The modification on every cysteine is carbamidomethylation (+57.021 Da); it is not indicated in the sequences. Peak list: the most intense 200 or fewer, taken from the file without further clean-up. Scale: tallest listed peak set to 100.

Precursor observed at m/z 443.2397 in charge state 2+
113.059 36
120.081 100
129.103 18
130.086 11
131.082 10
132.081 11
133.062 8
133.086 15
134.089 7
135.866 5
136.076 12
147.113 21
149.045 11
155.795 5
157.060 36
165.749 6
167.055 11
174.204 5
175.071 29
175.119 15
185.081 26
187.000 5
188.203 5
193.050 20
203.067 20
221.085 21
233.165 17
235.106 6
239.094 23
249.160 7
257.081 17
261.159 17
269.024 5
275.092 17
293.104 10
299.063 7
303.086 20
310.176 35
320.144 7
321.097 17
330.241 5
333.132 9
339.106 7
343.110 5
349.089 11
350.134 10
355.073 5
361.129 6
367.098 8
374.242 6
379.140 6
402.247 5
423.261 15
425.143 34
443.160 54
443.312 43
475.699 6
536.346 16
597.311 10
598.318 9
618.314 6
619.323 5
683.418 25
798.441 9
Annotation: 147.113 y1, 310.176 y2, 423.261 y3, 536.346 y4, 683.418 y5, 798.441 y6, 203.067 b2, 350.134 b3, 129.103 y1-H2O, 130.086 y1-NH3, 175.071 a2, 374.242 internal FLL, 120.081 immonium F, 136.076 immonium Y
Sequence: SDFLLYK [secure]
Modifications: none
Elemental formula: C43H64N8O12
Theoretical neutral mass: 884.4644 Da
Bond coverage: 6 of 6
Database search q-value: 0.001
Protein match: Cathepsin B (CTSB, P07858)
Residues: 257-263
Protein's organism: Homo sapiens
Neutral mass: 884.465 Da
Peptide ends: one end was not made by the enzyme

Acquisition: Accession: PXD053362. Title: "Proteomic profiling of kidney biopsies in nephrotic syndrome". Sample from Homo sapiens. Kidney biopsies from children and adults with idiopathic nephrotic syndrome, classified as minimal change disease or focal segmental glomerulosclerosis across three age groups, were laser-microdissected into glomeruli and tubulointerstitium and analysed by label-free proteomics. The aim was to find proteomic patterns related to histological pattern and age. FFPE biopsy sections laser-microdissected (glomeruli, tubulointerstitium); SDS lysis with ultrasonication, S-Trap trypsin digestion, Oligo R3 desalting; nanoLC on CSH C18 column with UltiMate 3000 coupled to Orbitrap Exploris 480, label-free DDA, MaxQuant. The protease here was trypsin. Fragmentation was carried out by HCD, with Orbitrap Exploris 480 as the instrument.